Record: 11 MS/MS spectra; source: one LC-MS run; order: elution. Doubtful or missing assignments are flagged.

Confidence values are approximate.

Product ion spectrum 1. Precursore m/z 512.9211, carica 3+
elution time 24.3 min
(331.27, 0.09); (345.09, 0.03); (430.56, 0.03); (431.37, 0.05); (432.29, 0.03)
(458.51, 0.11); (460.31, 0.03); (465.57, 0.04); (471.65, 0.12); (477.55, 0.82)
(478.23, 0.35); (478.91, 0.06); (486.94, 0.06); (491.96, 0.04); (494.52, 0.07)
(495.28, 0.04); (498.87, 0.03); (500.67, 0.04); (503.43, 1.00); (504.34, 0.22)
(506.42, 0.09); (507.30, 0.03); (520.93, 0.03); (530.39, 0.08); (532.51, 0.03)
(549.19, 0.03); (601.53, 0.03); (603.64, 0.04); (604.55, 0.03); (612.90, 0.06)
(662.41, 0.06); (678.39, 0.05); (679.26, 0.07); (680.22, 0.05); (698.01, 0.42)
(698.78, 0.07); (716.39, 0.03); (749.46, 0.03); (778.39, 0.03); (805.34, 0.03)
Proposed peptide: AAAVKEEC(cam)EAFGVR
Est. probability: 99%
Modifications: carbamidomethylation on C8; Formula: C65H105N19O22S; Precursor error: +0.8 ppm; Explained intensity: 24%; Bond coverage: 6 of 13; Stretches of unproven order: K5-C8, E9-A10, G12-R14
Identified fragments: 698.01 [y12++], 478.23 [y4], 331.27 [y3], 530.39 [b10++], 662.41 [y11++], 612.90 [y10++], 678.39 [y6]

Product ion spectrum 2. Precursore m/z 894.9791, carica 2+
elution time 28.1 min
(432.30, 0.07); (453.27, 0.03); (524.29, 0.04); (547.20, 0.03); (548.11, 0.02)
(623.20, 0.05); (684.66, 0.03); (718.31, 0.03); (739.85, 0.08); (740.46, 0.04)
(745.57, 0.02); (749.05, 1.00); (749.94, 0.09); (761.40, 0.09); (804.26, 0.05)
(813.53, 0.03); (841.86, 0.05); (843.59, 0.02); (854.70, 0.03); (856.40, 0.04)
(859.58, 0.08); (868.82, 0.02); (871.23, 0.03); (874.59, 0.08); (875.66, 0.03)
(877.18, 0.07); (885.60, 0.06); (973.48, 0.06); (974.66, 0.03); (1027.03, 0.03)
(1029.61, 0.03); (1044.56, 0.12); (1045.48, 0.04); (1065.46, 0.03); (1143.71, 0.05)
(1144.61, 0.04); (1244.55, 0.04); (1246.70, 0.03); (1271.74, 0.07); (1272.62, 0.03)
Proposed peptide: YEPQGAVAVITIDREK
Est. probability: 99%
Modifications: none; Formula: C79H129N21O26; Precursor error: +1.1 ppm; Explained intensity: 62%; Bond coverage: 8 of 15; Stretches of unproven order: Y1-E2, P3-Q4, G5-A6, T11-D13, R14-K16
Identified fragments: 749.05 [y14++], 1044.56 [y9], 761.40 [y6], 874.59 [y7], 1271.74 [y12], 432.30 [y3], 973.48 [y8], 1143.71 [y10], 1045.48 [y9 M+1], 1144.61 [y10 M+1], 856.40 [y7-H2O], 1272.62 [y12 M+1], 974.66 [y8 M+1], 875.66 [y7 M+1]

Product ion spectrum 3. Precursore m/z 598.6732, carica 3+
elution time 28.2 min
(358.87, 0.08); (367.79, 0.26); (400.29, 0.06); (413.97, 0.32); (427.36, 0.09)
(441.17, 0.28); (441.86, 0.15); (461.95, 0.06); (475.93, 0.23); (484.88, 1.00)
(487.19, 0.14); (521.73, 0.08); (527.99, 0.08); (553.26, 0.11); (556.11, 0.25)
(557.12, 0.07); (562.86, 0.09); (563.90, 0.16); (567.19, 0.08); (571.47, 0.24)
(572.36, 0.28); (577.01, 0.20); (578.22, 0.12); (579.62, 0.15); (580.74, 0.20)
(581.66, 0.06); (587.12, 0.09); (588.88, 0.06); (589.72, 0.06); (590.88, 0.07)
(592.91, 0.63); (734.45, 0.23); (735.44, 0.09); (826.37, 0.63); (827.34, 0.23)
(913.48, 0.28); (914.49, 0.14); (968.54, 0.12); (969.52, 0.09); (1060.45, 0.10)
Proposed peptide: RLILTHFSPEISPQR
Est. probability: 90%
Modifications: none; Formula: C81H132N24O22; Precursor error: +1.7 ppm; Explained intensity: 65%; Bond coverage: 5 of 14; Stretches of unproven order: R1-H6, P9-I11, P13-R15
Identified fragments: 484.88 [b8++], 592.91 [parent-H2O+++], 826.37 [y7], 413.97 [y7++], 913.48 [y8], 441.17 [b7++], 367.79 [b6++], 475.93 [b8-H2O++], 734.45 [b6], 827.34 [y7 M+1], 487.19 [y4], 914.49 [y8 M+1], 968.54 [b8], 1060.45 [y9], 969.52 [b8 M+1], 735.44 [b6 M+1], 521.73 [y9-H2O++], 400.29 [y3], 588.88 [b10-H2O++]

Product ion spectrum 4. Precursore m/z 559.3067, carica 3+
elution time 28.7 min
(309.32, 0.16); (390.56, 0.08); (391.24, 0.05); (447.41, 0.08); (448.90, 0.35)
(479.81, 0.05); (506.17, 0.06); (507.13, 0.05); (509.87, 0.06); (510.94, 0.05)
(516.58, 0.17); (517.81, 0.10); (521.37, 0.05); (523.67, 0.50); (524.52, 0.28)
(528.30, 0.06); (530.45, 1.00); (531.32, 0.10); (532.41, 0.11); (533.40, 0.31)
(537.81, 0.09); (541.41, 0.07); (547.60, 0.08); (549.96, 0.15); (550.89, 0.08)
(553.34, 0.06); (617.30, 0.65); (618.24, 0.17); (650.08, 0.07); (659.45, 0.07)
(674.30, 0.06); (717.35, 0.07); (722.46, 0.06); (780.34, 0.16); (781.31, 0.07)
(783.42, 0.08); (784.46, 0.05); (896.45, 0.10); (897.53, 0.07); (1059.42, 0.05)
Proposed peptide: VRGDILEIYPAASSGK
Est. probability: 90%
Modifications: none; Formula: C74H122N20O24; Precursor error: +2.5 ppm; Explained intensity: 54%; Bond coverage: 5 of 15; Stretches of unproven order: V1-I5, L6-E7, P10-A12, S13-K16
Identified fragments: 530.45 [b9++], 617.30 [y7], 448.90 [b8++], 618.24 [y7 M+1], 780.34 [y8], 309.32 [y7++], 896.45 [b8], 783.42 [b7], 447.41 [y9++], 541.41 [b5], 781.31 [y8 M+1], 650.08 [b12++], 897.53 [b8 M+1], 1059.42 [b9], 521.37 [b9-H2O++], 784.46 [b7 M+1]

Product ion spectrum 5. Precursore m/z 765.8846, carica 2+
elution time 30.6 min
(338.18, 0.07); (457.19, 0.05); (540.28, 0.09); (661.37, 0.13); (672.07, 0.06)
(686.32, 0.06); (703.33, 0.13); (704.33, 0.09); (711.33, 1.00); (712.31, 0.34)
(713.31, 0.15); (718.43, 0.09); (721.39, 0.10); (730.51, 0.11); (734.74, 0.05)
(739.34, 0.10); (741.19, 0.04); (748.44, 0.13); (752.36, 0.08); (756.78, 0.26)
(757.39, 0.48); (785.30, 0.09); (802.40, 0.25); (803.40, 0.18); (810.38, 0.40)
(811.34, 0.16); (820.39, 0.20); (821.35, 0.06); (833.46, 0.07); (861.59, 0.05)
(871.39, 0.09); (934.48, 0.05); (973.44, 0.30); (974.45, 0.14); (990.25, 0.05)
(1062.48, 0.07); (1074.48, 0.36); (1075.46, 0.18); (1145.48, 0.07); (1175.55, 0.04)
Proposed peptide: IGTNATYVPFEYR
Est. probability: 99%
Modifications: none; Formula: C71H103N17O21; Precursor error: +2.1 ppm; Explained intensity: 65%; Bond coverage: 6 of 12; Stretches of unproven order: I1-N4, P9-E11, Y12-R13
Identified fragments: 711.33 [y5], 810.38 [y6], 1074.48 [y8], 712.31 [y5 M+1], 973.44 [y7], 756.78 [parent-H2O++], 802.40 [b8-H2O], 820.39 [b8], 1075.46 [y8 M+1], 811.34 [y6 M+1], 974.45 [y7 M+1], 703.33 [b7-H2O], 721.39 [b7], 540.28 [b6-H2O], 1145.48 [y9], 338.18 [y2], 821.35 [b8 M+1], 457.19 [b5], 1175.55 [b11-H2O]

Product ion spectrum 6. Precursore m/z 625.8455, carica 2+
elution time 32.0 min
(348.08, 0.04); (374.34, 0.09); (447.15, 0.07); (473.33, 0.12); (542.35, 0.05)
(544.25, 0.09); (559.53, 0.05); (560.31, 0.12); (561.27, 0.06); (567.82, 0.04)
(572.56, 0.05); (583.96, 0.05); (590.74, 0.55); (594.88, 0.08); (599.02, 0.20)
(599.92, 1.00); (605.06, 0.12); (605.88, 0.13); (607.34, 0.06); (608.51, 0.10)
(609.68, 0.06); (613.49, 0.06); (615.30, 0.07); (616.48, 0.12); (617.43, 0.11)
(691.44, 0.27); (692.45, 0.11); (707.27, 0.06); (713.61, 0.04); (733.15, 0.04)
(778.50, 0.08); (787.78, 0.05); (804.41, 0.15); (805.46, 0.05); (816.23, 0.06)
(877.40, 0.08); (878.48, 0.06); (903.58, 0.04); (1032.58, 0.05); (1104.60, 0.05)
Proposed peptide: MSEVIFAVVQK
Est. probability: 99%
Modifications: none; Formula: C57H95N13O16S; Precursor error: +1.9 ppm; Explained intensity: 34%; Bond coverage: 8 of 10; Stretches of unproven order: M1-S2, V9-Q10
Identified fragments: 691.44 [y6], 804.41 [y7], 560.31 [b5], 473.33 [y4], 692.45 [y6 M+1], 374.34 [y3], 544.25 [y5], 877.40 [b8], 778.50 [b7], 447.15 [b4], 707.27 [b6], 878.48 [b8 M+1], 805.46 [y7 M+1], 1104.60 [b10], 542.35 [b5-H2O], 1032.58 [y9], 903.58 [y8], 348.08 [b3]

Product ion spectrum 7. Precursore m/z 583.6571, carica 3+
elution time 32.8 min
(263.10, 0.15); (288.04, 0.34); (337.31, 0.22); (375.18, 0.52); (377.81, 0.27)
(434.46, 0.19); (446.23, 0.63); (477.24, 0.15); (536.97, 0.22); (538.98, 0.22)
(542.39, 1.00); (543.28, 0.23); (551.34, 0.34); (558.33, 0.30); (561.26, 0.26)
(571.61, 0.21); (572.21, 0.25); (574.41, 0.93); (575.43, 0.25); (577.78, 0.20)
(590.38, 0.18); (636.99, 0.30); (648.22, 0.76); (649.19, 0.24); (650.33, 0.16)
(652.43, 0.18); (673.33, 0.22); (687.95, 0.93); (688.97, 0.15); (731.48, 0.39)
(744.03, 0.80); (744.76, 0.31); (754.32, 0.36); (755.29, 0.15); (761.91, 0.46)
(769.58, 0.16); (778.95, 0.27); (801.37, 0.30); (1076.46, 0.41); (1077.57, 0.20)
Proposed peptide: YVTIISGDVGAVQASIR
Est. probability: 99%
Modifications: none; Formula: C77H129N21O25; Precursor error: +1.5 ppm; Explained intensity: 60%; Bond coverage: 10 of 16; Stretches of unproven order: Y1-V2, T3-I4, G7-V9, G10-A11, I16-R17
Identified fragments: 687.95 [b14++], 574.41 [y5], 744.03 [y15++], 446.23 [y4], 375.18 [y3], 1076.46 [b11], 731.48 [b15++], 288.04 [y2], 801.37 [y8], 636.99 [y13++], 778.95 [b16-H2O++], 575.43 [y5 M+1], 572.21 [b5-H2O], 536.97 [y11++], 337.31 [y6++], 538.98 [b11++], 673.33 [y6], 1077.57 [b11 M+1], 577.78 [parent-H2O+++], 652.43 [b13++], 590.38 [b5], 263.10 [b2], 477.24 [b4]

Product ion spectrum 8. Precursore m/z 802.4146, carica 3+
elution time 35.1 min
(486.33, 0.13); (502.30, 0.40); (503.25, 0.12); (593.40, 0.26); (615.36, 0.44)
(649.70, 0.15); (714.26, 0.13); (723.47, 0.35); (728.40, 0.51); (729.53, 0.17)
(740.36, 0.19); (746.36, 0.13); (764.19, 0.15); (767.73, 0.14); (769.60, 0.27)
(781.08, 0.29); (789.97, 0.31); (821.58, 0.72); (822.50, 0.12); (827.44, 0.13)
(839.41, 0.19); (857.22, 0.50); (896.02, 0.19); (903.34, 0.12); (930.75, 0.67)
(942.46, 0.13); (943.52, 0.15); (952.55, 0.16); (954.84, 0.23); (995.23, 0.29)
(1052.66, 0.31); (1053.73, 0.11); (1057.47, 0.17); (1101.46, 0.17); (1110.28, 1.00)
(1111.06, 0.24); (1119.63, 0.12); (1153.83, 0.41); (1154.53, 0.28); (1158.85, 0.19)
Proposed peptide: VSDDEM(ox)APVFLKDDVLIVEVR
Est. probability: 99%
Modifications: oxidation on M6; Formula: C106H173N25O36S; Precursor error: +1.0 ppm; Explained intensity: 76%; Bond coverage: 16 of 20; Stretches of unproven order: P8-V9, V18-R21
Identified fragments: 1110.28 [y19++], 821.58 [y14++], 930.75 [y16++], 728.40 [y6], 857.22 [y15++], 615.36 [y5], 1153.83 [y20++], 502.30 [y4], 723.47 [y12++], 789.97 [b14++], 1052.66 [y18++], 995.23 [y17++], 769.60 [y20+++], 593.40 [y10++], 839.41 [b15++], 896.02 [b16++], 1057.47 [y9], 729.53 [y6 M+1], 952.55 [b17++], 943.52 [b17-H2O++], 764.19 [b7], 649.70 [y11++], 942.46 [y8], 827.44 [y7], 503.25 [y4 M+1]

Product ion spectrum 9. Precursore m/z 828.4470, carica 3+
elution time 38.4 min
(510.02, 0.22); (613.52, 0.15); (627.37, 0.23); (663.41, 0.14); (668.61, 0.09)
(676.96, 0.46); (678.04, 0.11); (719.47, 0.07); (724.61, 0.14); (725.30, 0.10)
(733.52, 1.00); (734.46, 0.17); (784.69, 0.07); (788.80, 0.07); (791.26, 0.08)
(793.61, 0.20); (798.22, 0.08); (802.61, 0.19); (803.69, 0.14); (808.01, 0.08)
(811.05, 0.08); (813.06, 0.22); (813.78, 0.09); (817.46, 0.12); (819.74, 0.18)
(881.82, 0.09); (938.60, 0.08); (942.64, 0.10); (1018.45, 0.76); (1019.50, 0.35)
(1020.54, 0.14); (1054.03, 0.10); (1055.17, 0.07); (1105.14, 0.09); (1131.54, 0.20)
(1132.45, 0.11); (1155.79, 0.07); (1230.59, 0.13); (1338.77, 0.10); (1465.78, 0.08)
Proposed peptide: ENRDGVEILQVVLPAVC(cam)TITEK
Est. probability: 60%
Identified fragments: 733.52 [b13++], 1018.45 [y9], 676.96 [b12++], 1019.50 [y9 M+1], 627.37 [b11++], 510.02 [y9++], 1131.54 [y10], 724.61 [b13-H2O++], 1230.59 [y11], 817.46 [b15++], 1132.45 [y10 M+1], 1054.03 [b19++], 1465.78 [b13]

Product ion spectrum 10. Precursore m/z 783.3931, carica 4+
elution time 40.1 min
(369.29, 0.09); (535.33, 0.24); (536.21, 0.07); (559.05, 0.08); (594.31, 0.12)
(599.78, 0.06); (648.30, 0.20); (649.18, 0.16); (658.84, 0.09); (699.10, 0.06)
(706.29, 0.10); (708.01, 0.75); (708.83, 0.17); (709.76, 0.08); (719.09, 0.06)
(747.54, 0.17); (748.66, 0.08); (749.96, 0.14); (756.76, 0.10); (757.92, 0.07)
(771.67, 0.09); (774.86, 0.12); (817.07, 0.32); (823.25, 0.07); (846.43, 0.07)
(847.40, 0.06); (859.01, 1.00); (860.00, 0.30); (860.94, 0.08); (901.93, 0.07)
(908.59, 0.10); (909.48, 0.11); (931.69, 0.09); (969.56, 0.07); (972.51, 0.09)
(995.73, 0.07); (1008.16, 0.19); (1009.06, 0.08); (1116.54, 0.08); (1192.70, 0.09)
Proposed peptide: VGVIGAGTM(ox)GSGIAQVFASTDGYEVVLC(cam)DIK
Est. probability: 90%
Modifications: oxidation on M9 and carbamidomethylation on C28; Formula: C136H220N34O46S2; Precursor error: +2.3 ppm; Explained intensity: 68%; Bond coverage: 11 of 30; Stretches of unproven order: V1-I4, G5-I13, F17-A18, T20-E24, C28-K31
Identified fragments: 859.01 [y15++], 708.01 [b16++], 817.07 [b18++], 535.33 [y4], 648.30 [y5], 1008.16 [y18++], 747.54 [y6], 749.96 [y13++], 594.31 [b14++], 706.29 [y12++], 908.59 [y16++], 1192.70 [b25++], 658.84 [b15++], 369.29 [b4], 972.51 [y17++], 748.66 [y6 M+1], 1116.54 [b13], 846.43 [y7], 536.21 [y4 M+1], 901.93 [b20-H2O++], 699.10 [b16-H2O++]

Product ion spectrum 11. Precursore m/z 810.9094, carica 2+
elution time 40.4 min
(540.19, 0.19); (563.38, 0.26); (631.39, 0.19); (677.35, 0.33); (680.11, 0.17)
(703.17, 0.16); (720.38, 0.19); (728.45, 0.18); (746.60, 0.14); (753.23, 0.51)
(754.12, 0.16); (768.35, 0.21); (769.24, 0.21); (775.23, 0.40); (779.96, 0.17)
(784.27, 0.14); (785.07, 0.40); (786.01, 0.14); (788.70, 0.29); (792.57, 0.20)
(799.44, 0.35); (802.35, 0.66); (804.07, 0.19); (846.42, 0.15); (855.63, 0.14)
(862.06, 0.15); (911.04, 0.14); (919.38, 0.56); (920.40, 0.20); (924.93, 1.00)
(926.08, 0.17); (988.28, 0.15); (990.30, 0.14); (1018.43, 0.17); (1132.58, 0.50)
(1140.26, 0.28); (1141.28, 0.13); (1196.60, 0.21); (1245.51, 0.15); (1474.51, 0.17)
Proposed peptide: DFLINVLEHDMFK
Est. probability: 99%
Modifications: none; Formula: C75H113N17O21S; Precursor error: +1.5 ppm; Explained intensity: 31%; Bond coverage: 10 of 12; Stretches of unproven order: L7-E8, M11-F12
Identified fragments: 919.38 [y7], 753.23 [y12++], 1132.58 [y9], 677.35 [y5], 1196.60 [b10], 920.40 [y7 M+1], 540.19 [y4], 1474.51 [b12], 680.11 [y11++], 1018.43 [y8], 1245.51 [y10]

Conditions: Sample from Eubacterium limosum. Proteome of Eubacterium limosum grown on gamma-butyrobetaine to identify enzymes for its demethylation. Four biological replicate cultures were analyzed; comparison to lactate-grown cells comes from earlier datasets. Recorded for this sample: strain: ATCC 8486; genome: CP019962.1; material: cells; treatment: gamma-butyrobetaine as growth substrate; dose: 50 mM; medium: defined anaerobic low salt medium. The proteins had been digested by trypsin. Spectrometer: Orbitrap Fusion. MS2 resolution: low (0.5 m/z tolerance).